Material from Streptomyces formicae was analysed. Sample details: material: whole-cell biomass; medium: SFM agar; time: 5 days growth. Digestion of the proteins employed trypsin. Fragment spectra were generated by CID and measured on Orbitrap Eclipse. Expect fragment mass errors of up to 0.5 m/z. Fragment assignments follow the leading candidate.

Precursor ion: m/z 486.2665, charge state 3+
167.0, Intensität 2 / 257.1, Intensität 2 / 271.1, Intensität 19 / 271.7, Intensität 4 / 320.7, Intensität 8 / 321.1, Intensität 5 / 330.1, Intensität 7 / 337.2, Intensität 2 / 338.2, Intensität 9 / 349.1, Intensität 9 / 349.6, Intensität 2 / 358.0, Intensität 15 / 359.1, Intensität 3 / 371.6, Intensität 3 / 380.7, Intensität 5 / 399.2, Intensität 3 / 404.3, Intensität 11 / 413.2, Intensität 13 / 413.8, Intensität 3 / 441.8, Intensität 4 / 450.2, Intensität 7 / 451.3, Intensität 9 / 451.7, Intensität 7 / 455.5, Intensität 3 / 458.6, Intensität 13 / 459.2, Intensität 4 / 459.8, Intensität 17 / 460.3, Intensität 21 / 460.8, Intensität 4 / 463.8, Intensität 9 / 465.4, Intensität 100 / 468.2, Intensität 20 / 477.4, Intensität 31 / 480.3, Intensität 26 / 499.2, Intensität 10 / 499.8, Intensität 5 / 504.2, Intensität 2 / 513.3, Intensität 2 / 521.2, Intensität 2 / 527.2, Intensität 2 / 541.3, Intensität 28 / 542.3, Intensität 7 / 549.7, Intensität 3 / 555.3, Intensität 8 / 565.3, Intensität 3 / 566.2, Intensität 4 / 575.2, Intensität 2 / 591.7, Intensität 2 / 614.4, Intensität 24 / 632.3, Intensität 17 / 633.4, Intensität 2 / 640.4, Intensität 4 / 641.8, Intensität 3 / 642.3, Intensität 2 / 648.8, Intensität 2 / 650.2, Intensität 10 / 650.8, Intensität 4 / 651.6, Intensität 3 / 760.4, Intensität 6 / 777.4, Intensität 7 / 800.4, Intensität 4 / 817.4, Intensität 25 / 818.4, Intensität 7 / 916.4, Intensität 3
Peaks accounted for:
460.3,y4
575.2,y5 +D
632.3,y6 +G
760.4,y7 +Q
380.7,y7 2+
817.4,y8 +G
916.4,y9 +V
458.6,y9 2+
404.3,b1 +[TMTpro]-V
541.3,b2 +H
271.1,b2 2+
640.4,b3 +V
320.7,b3 2+
349.1,b4 2+ +G
413.2,b5 2+ +Q
441.8,b6 2+ +G
499.2,b7 2+ +D
549.7,b8 2+ +T
641.8,b10 2+ +PS
480.3,precursor-H2O 3+
542.3,b2 13C
633.4,y6 13C
818.4,y8 13C
Best candidate: [TMTpro]-VHVGQGDTPSR
Posterior probability: 99%
Elemental formula: C55[13C]7H102N18[15N]2O20
Theoretical neutral mass: 1455.7755 Da
Mass error: +1.5 ppm
Explained intensity: 41%
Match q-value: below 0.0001
Protein match: Polysaccharide deacetylase (KY5_2858, A0A291Q8M9)
Species: Streptomyces formicae
Stretches of unproven order: P9-S10